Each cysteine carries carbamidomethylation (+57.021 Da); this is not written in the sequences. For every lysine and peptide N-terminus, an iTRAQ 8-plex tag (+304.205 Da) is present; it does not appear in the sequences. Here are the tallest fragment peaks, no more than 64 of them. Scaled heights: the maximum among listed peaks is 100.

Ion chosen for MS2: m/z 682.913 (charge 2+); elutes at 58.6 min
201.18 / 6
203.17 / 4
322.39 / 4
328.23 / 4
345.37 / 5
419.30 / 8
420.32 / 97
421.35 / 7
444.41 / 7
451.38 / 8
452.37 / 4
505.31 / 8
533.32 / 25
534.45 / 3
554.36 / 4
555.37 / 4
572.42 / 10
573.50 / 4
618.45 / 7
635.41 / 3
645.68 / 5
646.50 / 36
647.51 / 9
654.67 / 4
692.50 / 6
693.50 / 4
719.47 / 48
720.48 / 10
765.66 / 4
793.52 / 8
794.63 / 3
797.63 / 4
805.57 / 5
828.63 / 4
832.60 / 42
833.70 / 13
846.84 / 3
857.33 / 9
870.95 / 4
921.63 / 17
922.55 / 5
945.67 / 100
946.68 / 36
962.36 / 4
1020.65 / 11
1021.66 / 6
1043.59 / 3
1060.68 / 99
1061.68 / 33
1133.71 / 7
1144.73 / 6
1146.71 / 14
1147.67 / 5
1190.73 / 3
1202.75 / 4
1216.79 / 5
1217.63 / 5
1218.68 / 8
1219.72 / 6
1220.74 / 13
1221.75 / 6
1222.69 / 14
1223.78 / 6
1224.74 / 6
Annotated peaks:
945.67	y8
420.32	b1
719.47	y6
832.60	y7
646.50	b3
946.68	y8 M+1
533.32	b2
921.63	b5
833.70	y7 M+1
1020.65	b6
720.48	y6 M+1
572.42	y5
647.51	b3 M+1
793.52	b4
505.31	a2
618.45	a3
1133.71	b7
444.41	y4
421.35	b1 M+1
1021.66	b6 M+1
345.37	y3
922.55	b5 M+1
573.50	y5 M+1
328.23	y3-17
1190.73	b8
534.45	b2 M+1
794.63	b4 M+1
Sequence: DLLFQVLGR
Confidence in the match: 99%
Molecular formula: C56[13C]7H105N16[15N]O16 | Matched intensity: 61% | Backbone bonds with an ion: 8 of 8 | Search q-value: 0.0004 | Neutral mass: 1363.811 Da

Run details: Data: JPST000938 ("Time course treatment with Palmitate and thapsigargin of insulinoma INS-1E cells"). The material is from Rattus rattus. The sample: material: INS-1E insulinoma cells; strain: INS-1E. For digestion, trypsin was used. Instrument: LTQ Orbitrap Velos; fragmentation: CID. The fragment scans are low resolution (about ±0.5 m/z).